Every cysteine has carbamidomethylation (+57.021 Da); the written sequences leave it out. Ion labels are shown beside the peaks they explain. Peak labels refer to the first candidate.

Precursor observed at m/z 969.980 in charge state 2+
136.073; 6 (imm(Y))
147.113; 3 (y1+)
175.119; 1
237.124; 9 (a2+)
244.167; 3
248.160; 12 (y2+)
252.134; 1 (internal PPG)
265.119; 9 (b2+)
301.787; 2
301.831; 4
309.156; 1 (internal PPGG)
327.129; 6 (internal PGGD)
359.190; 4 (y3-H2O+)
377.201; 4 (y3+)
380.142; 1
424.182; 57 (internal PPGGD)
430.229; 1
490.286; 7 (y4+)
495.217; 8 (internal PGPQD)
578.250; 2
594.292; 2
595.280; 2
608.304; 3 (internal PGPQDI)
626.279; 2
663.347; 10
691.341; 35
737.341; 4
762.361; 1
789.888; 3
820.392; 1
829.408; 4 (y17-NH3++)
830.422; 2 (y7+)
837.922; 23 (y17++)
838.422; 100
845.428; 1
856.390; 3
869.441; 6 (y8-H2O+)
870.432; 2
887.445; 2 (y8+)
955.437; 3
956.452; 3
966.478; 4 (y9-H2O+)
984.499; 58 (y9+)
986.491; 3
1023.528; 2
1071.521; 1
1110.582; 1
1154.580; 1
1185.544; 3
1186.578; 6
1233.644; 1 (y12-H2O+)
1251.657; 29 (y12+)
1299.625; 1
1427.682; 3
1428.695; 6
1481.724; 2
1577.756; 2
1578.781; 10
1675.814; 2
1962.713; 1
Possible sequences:
1. TYPPGGDPGIPGPQDIETK [0.99]
PTMs: none
Chemical formula: C86H131N21O30
Calculated mass: 1937.9371 Da
Matched intensity: 53%
Backbone bonds with an ion: 9 of 18
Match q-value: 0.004
Species: Sordaria macrospora
Precursor neutral mass: 1937.945 Da
Peptide ends: one end was not made by the enzyme
Order taken from the database: T1-Y2, P3-D7, P8-I10, P13-D15

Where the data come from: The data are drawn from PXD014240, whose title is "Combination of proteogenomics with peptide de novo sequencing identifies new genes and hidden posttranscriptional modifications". In terms of species, the sample is from Sordaria macrospora. The sample: strain: R19027 (wild type); genotype: wild type; genome: PRJNA391581; material: mycelium; time: 7 days; medium: BMM liquid medium; method: trypsin digestion, pH 8. Protein cleavage by trypsin.